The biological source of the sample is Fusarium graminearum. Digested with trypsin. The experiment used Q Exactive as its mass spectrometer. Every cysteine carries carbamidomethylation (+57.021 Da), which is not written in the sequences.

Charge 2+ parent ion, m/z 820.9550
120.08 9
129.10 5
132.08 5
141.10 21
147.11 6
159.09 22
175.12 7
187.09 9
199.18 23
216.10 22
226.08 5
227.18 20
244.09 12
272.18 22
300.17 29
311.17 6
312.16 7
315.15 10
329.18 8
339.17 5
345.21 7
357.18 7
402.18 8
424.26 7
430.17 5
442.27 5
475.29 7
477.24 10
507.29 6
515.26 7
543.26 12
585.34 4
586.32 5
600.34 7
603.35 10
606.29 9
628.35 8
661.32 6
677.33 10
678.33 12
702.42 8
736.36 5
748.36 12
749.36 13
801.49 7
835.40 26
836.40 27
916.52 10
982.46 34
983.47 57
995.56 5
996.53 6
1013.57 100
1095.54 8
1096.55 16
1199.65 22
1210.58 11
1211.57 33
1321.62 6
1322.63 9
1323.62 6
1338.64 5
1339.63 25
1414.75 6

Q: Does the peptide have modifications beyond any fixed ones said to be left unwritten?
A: No modification to report.

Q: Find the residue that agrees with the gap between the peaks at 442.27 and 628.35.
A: The residue matching the gap of 186.08 is tryptophan (W), residue mass 186.08.

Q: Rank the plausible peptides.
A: LLSQWPDVVQNTLK
Est. probability: 99%

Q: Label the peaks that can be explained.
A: 129.10 [y1-H2O] | 147.11 [y1] | 159.09 [immonium W] | 199.18 [a2] | 227.18 [b2] | 311.17 [LSQ-H2O internal] | 312.16 [PDV internal] | 329.18 [LSQ internal] | 402.18 [SQW internal] | 424.26 [b4-H2O] | 442.27 [b4] | 475.29 [y4] | 507.29 [y9^2] | 515.26 [LSQW internal] | 585.34 [y5-H2O] | 586.32 [y5-NH3] | 603.35 [y5] | 628.35 [b5] | 702.42 [y6] | 801.49 [y7] | 916.52 [y8] | 995.56 [y9-H2O] | 996.53 [y9-NH3] | 1013.57 [y9] | 1199.65 [y10] | 1414.75 [y12]
Another precursor seems to contribute: LWQDIFSAAESSGAR, charge 2, m/z 819.40; its peaks: 175.12 [y1] | 300.17 [b2] | 477.24 [y5] | 543.26 [b4] | 606.29 [y6] | 677.33 [y7] | 748.36 [y8] | 835.40 [y9] | 982.46 [y10] | 1095.54 [y11] | 1210.58 [y12] | 1338.64 [y13]